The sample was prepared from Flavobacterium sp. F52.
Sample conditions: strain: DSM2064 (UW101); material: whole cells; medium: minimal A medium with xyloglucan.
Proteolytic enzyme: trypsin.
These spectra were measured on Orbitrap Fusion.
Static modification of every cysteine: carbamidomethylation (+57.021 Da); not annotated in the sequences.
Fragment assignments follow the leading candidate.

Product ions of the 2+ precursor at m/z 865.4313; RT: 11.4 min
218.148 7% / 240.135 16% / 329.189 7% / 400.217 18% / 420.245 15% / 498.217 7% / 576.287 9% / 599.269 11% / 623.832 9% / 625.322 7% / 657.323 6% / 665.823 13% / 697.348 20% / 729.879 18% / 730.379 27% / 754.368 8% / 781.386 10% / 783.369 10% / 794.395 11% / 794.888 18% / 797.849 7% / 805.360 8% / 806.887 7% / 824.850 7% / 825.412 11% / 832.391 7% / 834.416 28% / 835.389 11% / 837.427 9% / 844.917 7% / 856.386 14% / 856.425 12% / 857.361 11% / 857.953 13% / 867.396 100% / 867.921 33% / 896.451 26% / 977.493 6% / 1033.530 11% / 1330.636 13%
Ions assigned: 218.148 is y2+ | 420.245 is y4+ | 834.416 is y8+ | 1033.530 is y11+ | 1330.636 is y14+ | 665.823 is y14++ | 729.879 is y15++ | 794.395 is y16++ | 400.217 is b4+ | 697.348 is b7+ | 754.368 is b8+ | 825.412 is b9+ | 896.451 is b10+ | 657.323 is y14-NH3++ | 783.369 is b17-H2O++ | 856.425 is precursor-H2O++ | 240.135 is internal-AAP | 730.379 is y15++ M+1
Proposed peptides: {"AAEKPAEGAAPTTDTTAK": "99%"}
Calculated monoisotopic mass: 1728.8530 Da
Mass error: -2.9 ppm
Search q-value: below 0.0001
Residues the ladder does not order: P5-E7, P11-D14, A17-K18